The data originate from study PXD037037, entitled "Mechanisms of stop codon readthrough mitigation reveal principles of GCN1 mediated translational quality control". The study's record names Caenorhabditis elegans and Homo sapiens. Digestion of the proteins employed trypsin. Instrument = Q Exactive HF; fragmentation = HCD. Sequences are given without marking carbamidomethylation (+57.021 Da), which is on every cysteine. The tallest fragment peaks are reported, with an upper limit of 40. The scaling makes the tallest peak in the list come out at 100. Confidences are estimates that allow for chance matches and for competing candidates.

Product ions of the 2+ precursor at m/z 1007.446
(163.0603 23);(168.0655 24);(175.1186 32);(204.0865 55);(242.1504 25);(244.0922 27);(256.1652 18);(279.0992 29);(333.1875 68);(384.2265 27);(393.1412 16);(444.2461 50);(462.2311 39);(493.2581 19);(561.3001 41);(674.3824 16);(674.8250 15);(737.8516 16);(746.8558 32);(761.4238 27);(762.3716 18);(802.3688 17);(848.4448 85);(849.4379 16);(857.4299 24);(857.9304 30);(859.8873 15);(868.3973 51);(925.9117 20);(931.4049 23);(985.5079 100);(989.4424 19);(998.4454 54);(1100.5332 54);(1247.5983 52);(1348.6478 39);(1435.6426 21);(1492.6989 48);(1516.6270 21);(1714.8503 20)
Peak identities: 175.1186 -> y1, 244.0922 -> NE internal, 279.0992 -> b2, 333.1875 -> y3, 393.1412 -> b3, 462.2311 -> y4, 493.2581 -> y9^2+, 561.3001 -> y5, 674.3824 -> y6, 674.8250 -> y12^2+, 737.8516 -> y14-H2O^2+, 746.8558 -> y14^2+, 761.4238 -> y7, 802.3688 -> y15-H2O^2+, 848.4448 -> y8, 859.8873 -> y16-NH3^2+, 868.3973 -> y16^2+, 925.9117 -> y17^2+, 985.5079 -> y9, 998.4454 -> prec-H2O^2+, 1100.5332 -> y10, 1247.5983 -> y11, 1348.6478 -> y12, 1492.6989 -> y14
Top candidate: YDNEGSTFDHSSIVEGTR (99%)
Modifications: none
Chemical formula: C84H124N24O34
Intensity explained: 69%
Backbone bonds with an ion: 15 of 17
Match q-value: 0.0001
Taxon: Caenorhabditis elegans
Observed mass: 2012.877 Da